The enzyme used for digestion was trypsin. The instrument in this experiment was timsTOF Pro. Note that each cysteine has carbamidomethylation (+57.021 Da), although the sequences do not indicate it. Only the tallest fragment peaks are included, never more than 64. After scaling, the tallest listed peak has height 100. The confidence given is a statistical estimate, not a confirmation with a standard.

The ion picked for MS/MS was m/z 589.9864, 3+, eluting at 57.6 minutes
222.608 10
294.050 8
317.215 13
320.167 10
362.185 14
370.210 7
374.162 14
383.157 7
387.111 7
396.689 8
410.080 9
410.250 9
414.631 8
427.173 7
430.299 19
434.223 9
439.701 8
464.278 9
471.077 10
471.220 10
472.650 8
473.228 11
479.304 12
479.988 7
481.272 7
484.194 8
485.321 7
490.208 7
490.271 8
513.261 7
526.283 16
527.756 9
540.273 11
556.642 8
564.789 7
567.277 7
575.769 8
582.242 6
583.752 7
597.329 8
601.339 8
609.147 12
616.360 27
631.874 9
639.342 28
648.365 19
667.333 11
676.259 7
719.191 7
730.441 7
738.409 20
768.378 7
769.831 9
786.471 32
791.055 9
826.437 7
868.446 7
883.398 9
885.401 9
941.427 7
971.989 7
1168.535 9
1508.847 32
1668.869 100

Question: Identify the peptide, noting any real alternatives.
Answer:
1. VCGRPPVTDGIDALGLK | confident, 99%

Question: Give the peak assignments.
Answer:
317.215: y3
374.162: int. CGR
430.299: y4
434.223: b8++
473.228: b4
567.277: int. PPVTDG
616.360: y6
639.342: a6
648.365: y13++
667.333: b6
786.471: y8
826.437: y16-NH3++
1508.847: y15
1668.869: y16

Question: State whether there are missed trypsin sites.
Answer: No site was missed.